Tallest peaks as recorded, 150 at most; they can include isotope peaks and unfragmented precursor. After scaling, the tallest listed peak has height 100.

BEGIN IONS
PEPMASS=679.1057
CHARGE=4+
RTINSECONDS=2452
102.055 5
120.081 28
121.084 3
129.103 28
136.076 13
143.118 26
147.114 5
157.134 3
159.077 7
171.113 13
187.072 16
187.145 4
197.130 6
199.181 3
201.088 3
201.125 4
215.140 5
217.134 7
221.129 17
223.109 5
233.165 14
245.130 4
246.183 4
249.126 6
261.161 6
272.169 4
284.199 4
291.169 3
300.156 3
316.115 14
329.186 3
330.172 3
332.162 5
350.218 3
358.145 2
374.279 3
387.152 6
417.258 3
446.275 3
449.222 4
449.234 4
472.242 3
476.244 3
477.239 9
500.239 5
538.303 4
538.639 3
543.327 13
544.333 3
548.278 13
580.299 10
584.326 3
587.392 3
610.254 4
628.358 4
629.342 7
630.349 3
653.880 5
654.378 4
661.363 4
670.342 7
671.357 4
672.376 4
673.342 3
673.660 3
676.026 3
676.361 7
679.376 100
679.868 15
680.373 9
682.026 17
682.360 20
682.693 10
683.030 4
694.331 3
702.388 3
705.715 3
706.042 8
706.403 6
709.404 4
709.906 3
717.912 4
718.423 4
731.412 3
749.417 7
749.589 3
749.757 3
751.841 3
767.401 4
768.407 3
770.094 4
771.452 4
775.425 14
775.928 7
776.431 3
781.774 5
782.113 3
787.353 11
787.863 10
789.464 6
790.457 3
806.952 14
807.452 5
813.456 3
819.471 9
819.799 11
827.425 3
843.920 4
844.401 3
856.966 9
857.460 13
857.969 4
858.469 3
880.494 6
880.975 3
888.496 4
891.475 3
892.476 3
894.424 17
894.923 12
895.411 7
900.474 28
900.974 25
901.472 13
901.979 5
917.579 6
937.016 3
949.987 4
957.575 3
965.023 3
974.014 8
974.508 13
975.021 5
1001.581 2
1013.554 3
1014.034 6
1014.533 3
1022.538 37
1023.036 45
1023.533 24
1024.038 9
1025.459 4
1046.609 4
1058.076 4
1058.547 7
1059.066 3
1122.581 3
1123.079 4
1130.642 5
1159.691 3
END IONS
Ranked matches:
* GLIGEEAPFSYDQFLEKAMNVKVK [secure]
Modified residues: none; Elemental formula: C124H193N29O37S; Theoretical neutral mass: 2712.3833 Da; Mass error: +3.8 ppm; Explained intensity: 47%; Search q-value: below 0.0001; Observed mass: 2712.394 Da
Peaks accounted for: imm E at 102.06, imm F at 120.08, imm F isotope at 121.08, y1-H2O at 129.10, imm Y at 136.08, a2 at 143.12, y1 at 147.11, b2 at 171.11, y2 at 246.18, b3 at 284.20, IGE internal at 300.16, GEE internal at 316.12, EKA internal at 329.19, PFS internal at 332.16, y3 at 374.28, GEEA internal at 387.15, y5 at 587.39, PFSYD internal at 610.25, y11++ at 653.88, y11++ isotope at 654.38, b7 at 670.34, y17+++ at 682.03, y17+++ isotope at 682.36, y17+++ 2nd isotope at 682.69, y17+++ 3rd isotope at 683.03, y18+++ at 705.72, y12-NH3++ at 709.40, y12-NH3++ isotope at 709.91, y12++ at 717.91, y6 at 718.42, b8 at 767.40, b8 isotope at 768.41, y13++ at 775.43, y13++ isotope at 775.93, y13++ 2nd isotope at 776.43, y7 at 789.46, y14++ at 856.97, y15-H2O++ at 891.48, y15++ at 900.47, y15++ isotope at 900.97, y15++ 2nd isotope at 901.47, y15++ 3rd isotope at 901.98, y8 at 917.58, y16++ at 974.01, y16++ isotope at 974.51, y17-NH3++ at 1014.03, y17-NH3++ isotope at 1014.53, y17++ at 1022.54, y17++ isotope at 1023.04, y17++ 2nd isotope at 1023.53, y17++ 3rd isotope at 1024.04, y9 at 1046.61, y19++ at 1122.58, y19++ isotope at 1123.08, y10 at 1159.69

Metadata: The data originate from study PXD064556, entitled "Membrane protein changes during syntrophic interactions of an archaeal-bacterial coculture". The study's record names Nitratidesulfovibrio vulgaris str. Hildenborough and Methanococcus maripaludis S2. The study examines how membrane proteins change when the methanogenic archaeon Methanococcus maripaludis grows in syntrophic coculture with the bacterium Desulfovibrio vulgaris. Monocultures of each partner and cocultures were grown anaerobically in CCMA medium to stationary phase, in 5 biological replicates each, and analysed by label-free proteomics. Experimental condition: treatment: monoculture; material: whole cells; medium: CCMA medium, anaerobic, 37 °C; time: stationary phase. Proteolytic enzyme: trypsin. The instrument in this experiment was Orbitrap Exploris 480; ions were fragmented by HCD.